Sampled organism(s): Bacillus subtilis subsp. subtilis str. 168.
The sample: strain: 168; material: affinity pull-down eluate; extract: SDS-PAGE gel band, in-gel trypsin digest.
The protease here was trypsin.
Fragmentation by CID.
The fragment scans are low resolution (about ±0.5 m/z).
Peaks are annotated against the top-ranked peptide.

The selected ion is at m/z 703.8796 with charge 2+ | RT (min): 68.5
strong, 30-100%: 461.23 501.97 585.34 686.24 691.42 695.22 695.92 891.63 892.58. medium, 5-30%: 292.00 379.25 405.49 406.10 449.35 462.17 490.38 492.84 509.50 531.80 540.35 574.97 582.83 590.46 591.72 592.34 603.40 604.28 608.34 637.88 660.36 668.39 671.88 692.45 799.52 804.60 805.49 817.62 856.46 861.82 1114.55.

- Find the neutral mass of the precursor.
  Applying (m/z − 1.00728) × 2 yields 1405.745 Da.

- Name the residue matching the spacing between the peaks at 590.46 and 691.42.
  A residue mass of 101.05, that of threonine (T), matches the observed gap of 100.96.

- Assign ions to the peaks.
  y4 at 461.23, y4 M+1 at 462.17, b5-18 at 585.34, y5 at 590.46, b5 at 603.40, y6 at 691.42, y6 M+1 at 692.45, parent-18^2 at 695.22, b7-18 at 799.52, y7 at 804.60, y7 M+1 at 805.49, b7 at 817.62, y8 at 891.63, b10-18 at 1114.55

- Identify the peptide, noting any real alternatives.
  (pyro)-QIYQSITESVKK - firm, 99%

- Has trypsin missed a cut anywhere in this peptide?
  1 missed, following K11.

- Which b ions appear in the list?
  b5 and b7.